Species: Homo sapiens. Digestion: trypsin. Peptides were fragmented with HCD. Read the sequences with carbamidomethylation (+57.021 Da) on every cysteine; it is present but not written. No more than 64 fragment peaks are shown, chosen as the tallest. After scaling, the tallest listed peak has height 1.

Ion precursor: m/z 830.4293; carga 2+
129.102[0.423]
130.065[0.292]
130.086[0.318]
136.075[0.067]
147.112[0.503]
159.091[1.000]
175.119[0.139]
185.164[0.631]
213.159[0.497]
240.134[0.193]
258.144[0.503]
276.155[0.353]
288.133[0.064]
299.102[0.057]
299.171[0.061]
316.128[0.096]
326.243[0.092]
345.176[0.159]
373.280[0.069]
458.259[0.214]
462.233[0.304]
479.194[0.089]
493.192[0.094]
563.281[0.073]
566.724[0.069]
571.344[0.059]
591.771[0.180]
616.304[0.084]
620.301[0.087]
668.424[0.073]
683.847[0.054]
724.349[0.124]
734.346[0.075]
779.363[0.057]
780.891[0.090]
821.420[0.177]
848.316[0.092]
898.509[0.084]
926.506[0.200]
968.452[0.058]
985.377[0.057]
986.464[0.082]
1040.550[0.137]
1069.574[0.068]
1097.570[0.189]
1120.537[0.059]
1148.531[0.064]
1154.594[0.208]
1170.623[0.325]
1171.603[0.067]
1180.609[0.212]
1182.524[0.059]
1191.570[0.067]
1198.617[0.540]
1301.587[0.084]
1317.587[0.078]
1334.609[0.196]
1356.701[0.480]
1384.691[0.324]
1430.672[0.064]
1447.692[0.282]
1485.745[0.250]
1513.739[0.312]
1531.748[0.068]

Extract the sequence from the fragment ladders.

In neutral form, the 2+ precursor at m/z 830.4293 has a mass of 1658.844 Da.

The y ladder begins at 19.018 (water plus a proton) and is read from the C-terminus:
y1 147.112: +128.094 = K
y2 276.155: +129.043 = E
y3 462.233: +186.078 = W
y4 563.281: +101.048 = T
y5 620.301: +57.020 = G
y6 734.346: +114.045 = N
y(n) 1148.531: +414.185 = a gap, left open
y(n) 1334.609: +186.078 = W
y(n) 1447.692: +113.083 = L/I
MH+ - last y ion: 212.16 = a gap that could be L/I + V

Here is the b series, read from the N-terminus and starting from a proton (1.007):
b2 213.159: +212.152 = a gap that could be L/I + V
b3 326.243: +113.084 = L/I
b5 668.424: +342.181 = a gap that could be R + W
b7 926.506: +258.082 = possibly E + E
b8 1040.550: +114.044 = N
b9 1097.570: +57.020 = G
b10 1198.617: +101.047 = T
b11 1384.691: +186.074 = W
b12 1513.739: +129.048 = E
From the final b ion to the full peptide (MH+, water subtracted): 128.10 = K

The complement of y 1148.531 lies 156.10 from b 668.424: R

These steps get as far as {212.152}LWR{258.082}NGTWEK, leaving the gaps open. I and L are not distinguished.

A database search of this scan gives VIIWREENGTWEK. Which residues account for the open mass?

- VI: calculated 212.152, observed 212.152
- EE: calculated 258.085, observed 258.082
Total: 1658.842 Da calculated, 1658.844 Da from the precursor.

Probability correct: 0.99
Peak assignments:
y1-H2O: 129.10
y1-NH3: 130.09
y1: 147.11
W immonium: 159.09
a2: 185.16
b2: 213.16
y2-H2O: 258.14
y2: 276.16
int. TW: 288.13
int. WE: 316.13
b3: 326.24
y3: 462.23
y4: 563.28
y5: 620.30
b5: 668.42
b11-H2O++: 683.85
y11++: 724.35
y6: 734.35
y12++: 780.89
precursor-H2O++: 821.42
a7: 898.51
b7: 926.51
b8: 1040.55
a9: 1069.57
b9: 1097.57
y9: 1148.53
a10: 1170.62
b10-H2O: 1180.61
b10: 1198.62
y10-NH3: 1317.59
y10: 1334.61
a11: 1356.70
b11: 1384.69
y11-NH3: 1430.67
y11: 1447.69
a12: 1485.75
b12: 1513.74